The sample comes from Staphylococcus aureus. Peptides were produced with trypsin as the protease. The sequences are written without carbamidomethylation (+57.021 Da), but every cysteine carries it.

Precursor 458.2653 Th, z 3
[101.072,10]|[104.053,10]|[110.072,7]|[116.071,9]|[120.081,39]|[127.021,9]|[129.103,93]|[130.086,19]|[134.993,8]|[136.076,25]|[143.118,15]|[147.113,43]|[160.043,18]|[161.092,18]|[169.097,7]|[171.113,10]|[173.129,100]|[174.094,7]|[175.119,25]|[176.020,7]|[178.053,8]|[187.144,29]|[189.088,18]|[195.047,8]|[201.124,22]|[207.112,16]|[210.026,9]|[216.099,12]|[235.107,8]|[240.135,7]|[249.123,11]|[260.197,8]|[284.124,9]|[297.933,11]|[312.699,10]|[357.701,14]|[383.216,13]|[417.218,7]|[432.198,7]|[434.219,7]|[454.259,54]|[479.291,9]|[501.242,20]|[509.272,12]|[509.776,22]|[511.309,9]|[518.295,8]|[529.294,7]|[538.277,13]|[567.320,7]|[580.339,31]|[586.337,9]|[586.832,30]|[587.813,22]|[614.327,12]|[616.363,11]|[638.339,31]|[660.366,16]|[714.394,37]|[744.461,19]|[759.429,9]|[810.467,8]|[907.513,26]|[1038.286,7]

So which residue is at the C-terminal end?
It is lysine (K).

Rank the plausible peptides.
{"SLTNNVKAGDLIK": "near certain"}

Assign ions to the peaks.
y1-H2O (129.10); y1-NH3 (130.09); y1 (147.11); a2 (173.13); y3++ (187.14); b2 (201.12); y2 (260.20); y9++ (479.29); y11++ (586.83); y6 (616.36); y7 (744.46)

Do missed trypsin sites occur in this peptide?
Missed cleavage count: 1; located after K7.